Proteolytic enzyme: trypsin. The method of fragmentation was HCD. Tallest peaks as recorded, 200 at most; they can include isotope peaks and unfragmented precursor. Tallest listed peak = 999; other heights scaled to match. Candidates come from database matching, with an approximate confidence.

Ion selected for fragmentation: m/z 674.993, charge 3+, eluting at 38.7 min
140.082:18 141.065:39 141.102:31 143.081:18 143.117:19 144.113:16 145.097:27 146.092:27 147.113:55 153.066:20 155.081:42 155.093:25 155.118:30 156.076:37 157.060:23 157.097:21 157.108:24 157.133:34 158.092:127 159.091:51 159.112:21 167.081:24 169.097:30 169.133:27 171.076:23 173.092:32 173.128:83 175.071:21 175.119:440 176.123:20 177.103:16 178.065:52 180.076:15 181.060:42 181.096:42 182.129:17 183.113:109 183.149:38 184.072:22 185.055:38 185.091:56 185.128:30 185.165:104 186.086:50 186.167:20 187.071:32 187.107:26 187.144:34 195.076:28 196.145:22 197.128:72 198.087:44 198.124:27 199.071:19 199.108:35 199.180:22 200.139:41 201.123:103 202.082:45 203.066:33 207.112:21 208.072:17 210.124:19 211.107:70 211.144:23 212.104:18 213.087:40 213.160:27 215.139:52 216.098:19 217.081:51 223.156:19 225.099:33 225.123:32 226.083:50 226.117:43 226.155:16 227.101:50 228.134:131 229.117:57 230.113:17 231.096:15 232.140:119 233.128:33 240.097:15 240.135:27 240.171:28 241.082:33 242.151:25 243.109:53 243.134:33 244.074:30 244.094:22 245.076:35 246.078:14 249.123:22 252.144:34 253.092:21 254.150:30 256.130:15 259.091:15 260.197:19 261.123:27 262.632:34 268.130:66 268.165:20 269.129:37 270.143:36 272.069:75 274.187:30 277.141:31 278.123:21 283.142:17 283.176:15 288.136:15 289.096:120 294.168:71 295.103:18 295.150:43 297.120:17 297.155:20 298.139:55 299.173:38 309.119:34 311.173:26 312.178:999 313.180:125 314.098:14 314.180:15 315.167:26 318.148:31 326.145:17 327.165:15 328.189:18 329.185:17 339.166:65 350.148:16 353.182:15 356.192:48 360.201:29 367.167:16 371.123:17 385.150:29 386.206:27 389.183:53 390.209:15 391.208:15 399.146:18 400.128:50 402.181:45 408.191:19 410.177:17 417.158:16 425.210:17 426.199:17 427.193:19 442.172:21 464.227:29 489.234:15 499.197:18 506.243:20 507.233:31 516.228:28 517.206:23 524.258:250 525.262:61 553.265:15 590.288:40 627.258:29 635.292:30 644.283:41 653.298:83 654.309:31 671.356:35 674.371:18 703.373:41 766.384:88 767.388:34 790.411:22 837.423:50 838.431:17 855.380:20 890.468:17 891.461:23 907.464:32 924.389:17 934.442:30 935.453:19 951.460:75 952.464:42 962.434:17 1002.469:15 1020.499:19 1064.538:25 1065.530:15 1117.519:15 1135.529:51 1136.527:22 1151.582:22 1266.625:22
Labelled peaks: 175.119 is y1, 312.178 is y2, 524.258 is y4, 262.632 is y4(2+), 653.298 is y5, 766.384 is y6, 837.423 is y7, 951.460 is y8, 1064.538 is y9, 1151.582 is y10, 228.134 is b2, 356.192 is b3, 516.228 is b4, 644.283 is b5, 157.108 is y1-H2O, 158.092 is y1-NH3, 294.168 is y2-H2O, 295.150 is y2-NH3, 410.177 is y3-NH3, 506.243 is y4-H2O, 507.233 is y4-NH3, 635.292 is y5-H2O, 318.148 is y5-H2O(2+), 934.442 is y8-NH3, 210.124 is b2-H2O, 211.107 is b2-NH3, 339.166 is b3-NH3, 499.197 is b4-NH3, 627.258 is b5-NH3, 200.139 is a2, 157.133 is AL-CO internal, 173.128 is SI-CO internal, 175.071 is DS-CO internal, 183.113 is SI-H2O internal, 185.055 is DS-H2O internal, 185.091 is PD-CO internal, 185.128 is AL internal, 186.086 is NA internal, 199.108 is EP-CO internal, 201.123 is SI internal, 203.066 is DS internal, 213.087 is PD internal, 215.139 is LE-CO internal, 225.099 is DH-CO internal, 225.123 is LE-H2O internal, 227.101 is EP internal, 229.117 is LD internal, 242.151 is QL internal, 243.109 is NQ internal, 243.134 is LE internal, 253.092 is DH internal, 289.096 is QC(+57.02) internal, 297.155 is SIN-H2O internal, 299.173 is INA internal, 315.167 is SIN internal, 350.148 is PDH internal, 386.206 is SINA internal, 402.181 is C(+57.02)QL internal, 417.158 is QC(+57.02)Q internal, 517.206 is C(+57.02)QLD internal, 176.123 is y1 M+1, 313.180 is y2 M+1, 525.262 is y4 M+1, 767.388 is y6 M+1, 838.431 is y7 M+1, 935.453 is y8-NH3 M+1, 952.464 is y8 M+1
Best hit: LNQC(+57.02)QLDSINALEPDHR (prob. 0.99)
Mods: carbamidomethylation on C4
Formula: C83H135N27O30S
Theoretical neutral mass: 2021.9589 Da
Backbone bonds with an ion: 13 of 16